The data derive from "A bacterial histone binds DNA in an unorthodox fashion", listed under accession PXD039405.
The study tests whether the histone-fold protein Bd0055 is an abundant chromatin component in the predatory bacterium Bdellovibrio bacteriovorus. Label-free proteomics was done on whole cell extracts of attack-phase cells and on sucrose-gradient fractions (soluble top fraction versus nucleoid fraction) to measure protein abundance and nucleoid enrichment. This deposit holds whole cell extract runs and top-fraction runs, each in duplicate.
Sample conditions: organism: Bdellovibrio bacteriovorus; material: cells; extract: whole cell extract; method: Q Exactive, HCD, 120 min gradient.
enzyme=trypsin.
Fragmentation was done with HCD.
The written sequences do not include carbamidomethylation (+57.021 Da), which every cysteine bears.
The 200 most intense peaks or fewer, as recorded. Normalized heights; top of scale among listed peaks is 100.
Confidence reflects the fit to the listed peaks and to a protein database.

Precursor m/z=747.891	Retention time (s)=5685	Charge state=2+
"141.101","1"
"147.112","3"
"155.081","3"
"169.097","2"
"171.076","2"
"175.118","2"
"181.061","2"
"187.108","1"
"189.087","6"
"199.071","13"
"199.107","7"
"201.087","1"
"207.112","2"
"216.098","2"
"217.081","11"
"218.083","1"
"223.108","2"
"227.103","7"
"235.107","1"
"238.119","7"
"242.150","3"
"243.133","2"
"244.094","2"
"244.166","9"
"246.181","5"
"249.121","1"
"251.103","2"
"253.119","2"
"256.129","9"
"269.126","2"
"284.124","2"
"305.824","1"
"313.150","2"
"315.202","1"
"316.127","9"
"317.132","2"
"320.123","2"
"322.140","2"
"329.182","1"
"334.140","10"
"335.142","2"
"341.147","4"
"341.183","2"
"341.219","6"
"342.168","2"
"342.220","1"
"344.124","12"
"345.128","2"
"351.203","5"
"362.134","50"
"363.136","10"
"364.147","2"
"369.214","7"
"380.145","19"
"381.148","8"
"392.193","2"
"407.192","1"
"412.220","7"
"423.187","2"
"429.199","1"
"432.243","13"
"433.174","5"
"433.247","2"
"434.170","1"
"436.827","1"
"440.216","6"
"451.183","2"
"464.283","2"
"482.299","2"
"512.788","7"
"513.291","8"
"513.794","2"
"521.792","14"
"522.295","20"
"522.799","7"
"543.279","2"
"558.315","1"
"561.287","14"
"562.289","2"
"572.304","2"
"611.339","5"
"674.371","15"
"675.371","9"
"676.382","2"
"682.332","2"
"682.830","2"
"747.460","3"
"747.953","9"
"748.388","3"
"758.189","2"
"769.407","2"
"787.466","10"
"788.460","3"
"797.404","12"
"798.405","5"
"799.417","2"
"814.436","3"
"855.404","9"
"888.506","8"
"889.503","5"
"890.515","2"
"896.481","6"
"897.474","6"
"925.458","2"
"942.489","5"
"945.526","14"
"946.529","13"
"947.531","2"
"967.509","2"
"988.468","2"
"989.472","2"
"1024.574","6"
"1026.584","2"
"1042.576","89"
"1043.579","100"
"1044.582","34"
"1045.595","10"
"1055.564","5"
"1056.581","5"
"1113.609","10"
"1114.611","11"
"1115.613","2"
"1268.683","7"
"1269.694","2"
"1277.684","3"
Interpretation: PEGGVIQEIGAEAPK, 90%
Backbone bonds with an ion: 10 of 14 | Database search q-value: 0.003 | Protein: Copper-containing nitrite reductase (B9G79_06270, A0A1Z3N6X4) | Protein positions: 340-354 | Protein's organism: Bdellovibrio bacteriovorus | Measured neutral mass: 1493.767 Da | Order taken from the database: P1-E2, E8-I9, G10-E12
Fragment ions: 797.404 y8-NH3, 256.129 a3, 244.166 y2, 412.220 a5, 1268.683 y13, 227.103 b2, 199.107 a2, 440.216 b5, 1055.564 y10, 942.489 y9, 798.405 y8-NH3 isotope, 341.147 b4, 814.436 y8, 147.112 y1, 1269.694 y13 isotope, 284.124 b3, 572.304 y6, 925.458 y9-NH3, 313.150 a4, 315.202 y3